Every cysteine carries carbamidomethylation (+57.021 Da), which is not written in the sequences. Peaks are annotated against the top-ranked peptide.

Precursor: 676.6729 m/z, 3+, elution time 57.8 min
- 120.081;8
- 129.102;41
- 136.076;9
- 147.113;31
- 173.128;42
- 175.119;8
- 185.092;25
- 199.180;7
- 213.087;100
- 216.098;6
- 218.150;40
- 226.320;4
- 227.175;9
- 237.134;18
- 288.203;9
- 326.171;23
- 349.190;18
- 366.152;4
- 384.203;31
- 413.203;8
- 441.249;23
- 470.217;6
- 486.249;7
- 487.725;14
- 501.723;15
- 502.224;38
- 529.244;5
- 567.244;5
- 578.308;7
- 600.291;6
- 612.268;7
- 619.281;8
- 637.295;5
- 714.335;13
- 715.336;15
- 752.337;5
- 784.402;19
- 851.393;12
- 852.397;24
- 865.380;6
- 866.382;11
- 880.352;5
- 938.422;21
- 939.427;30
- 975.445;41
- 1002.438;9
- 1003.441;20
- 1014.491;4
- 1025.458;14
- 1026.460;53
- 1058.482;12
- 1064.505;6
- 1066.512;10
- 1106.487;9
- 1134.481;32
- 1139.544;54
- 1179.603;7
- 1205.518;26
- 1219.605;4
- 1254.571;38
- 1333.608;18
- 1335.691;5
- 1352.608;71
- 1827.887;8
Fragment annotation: 175.119 -> y1 | 938.422 -> y8 | 1066.512 -> y9 | 1179.603 -> y10 | 1335.691 -> y12 | 1827.887 -> y16 | 173.128 -> a2 | 136.076 -> Y immonium
Possible sequences:
1. SLSQNYGVLKN[+0.9840]DEGIAYR (prob. 0.55)
2. anything else (prob. 0.45)
Measured neutral mass: 2026.997 Da

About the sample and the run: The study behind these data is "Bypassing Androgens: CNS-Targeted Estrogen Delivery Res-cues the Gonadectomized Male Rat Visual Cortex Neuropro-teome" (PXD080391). The material is from Rattus norvegicus. Sample details: strain: Brown Norway; material: visual cortex. The digest was prepared with trypsin. The measurements were made on Orbitrap Exploris 480.